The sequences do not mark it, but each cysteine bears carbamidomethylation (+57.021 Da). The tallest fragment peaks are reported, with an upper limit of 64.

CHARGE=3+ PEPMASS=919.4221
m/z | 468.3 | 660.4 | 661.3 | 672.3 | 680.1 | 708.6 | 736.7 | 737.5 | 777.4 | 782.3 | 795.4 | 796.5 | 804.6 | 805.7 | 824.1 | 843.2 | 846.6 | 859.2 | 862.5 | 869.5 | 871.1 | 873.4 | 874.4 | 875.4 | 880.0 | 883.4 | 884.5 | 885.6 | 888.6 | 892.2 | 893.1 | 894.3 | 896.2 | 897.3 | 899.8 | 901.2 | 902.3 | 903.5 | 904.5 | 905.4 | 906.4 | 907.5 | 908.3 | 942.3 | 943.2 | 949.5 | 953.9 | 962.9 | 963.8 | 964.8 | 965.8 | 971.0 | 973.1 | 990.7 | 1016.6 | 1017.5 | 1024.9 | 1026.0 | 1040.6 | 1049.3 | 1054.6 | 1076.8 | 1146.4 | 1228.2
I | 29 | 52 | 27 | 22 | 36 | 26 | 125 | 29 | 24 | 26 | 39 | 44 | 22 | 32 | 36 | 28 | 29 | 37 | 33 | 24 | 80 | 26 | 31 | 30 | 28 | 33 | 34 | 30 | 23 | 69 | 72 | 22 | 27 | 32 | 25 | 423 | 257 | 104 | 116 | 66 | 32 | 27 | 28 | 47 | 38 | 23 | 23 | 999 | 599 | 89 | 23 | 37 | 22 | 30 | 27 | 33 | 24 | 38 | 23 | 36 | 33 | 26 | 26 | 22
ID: KWSFDLGDGTSFGPNMIGWGNWQR
Confidence in the match: 90%
Not ruled out: none
Mods: none
Molecular formula: C126H174N34O35S
Calculated mass: 2755.2602 Da
Share of listed intensity explained: 8%
Backbone bonds with an ion: 4 of 23
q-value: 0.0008
Protein match: GH16 domain-containing protein (CHLRE_02g115950v5, A0A2K3E3A1)
Species: Chlamydomonas reinhardtii
Measured neutral mass: 2755.244 Da
Interpreted peaks:
mz,ion
904.5,y16++
871.1,b16++
660.4,y5
1016.6,y8
661.3,y5 isotope
777.4,b6
949.5,b8

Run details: The sample analysed here came from Chlamydomonas reinhardtii. Conditions of this sample: run type: fraction series; strain: UTEX 2337 (cell wall-less); material: whole cells; extract: nuclear extract (CelLytic PN kit); method: size exclusion fractionation (BioSep-SEC-s4000), Orbitrap Fusion; fraction: 34. The digestion used trypsin. MS2 resolution: low (0.5 m/z tolerance).